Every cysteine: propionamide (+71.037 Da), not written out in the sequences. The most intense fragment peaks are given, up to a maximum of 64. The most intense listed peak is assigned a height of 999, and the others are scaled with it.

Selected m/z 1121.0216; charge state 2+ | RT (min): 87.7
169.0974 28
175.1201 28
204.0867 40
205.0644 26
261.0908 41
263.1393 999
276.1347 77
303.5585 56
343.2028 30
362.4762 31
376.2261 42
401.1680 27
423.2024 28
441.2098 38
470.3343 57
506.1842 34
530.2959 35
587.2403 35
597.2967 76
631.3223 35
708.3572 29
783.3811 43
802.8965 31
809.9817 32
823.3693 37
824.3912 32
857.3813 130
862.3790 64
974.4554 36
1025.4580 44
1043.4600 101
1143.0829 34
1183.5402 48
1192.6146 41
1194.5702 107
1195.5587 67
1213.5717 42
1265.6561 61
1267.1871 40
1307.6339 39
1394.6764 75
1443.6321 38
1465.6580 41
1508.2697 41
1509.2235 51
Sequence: MEPAGSQGVWGLDDFQFLPF, 90%
Elemental formula: C105H145N23O30S
Monoisotopic mass: 2240.0248 Da
Precursor error: +1.7 ppm
Matched intensity: 56%
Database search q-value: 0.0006
Source protein: Serine/threonine-protein phosphatase 2A activator (PTPA, Q2KJ44)
Protein positions: 201-220
Precursor neutral mass: 2240.029 Da
Ions assigned: 263.14 y2+, 376.23 y3+, 261.09 b2+, 857.38 b9+, 1043.46 b10+, 1213.57 b12+, 1443.63 b14+, 1025.46 b10-H2O+, 1195.56 b12-H2O+, 169.10 internal PA, 276.13 internal FQ, 401.17 internal GLDD, 423.20 internal FQF, 441.21 internal PAGSQ

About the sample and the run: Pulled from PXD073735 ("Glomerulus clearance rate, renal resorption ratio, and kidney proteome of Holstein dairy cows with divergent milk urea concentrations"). The sample is from Bos taurus. Recorded for this sample: strain: German Holstein; material: kidney cortex and medulla; medium: total mixed ration, 15% crude protein. The protease used was trypsin. What were the spectra measured on? Q Exactive HF.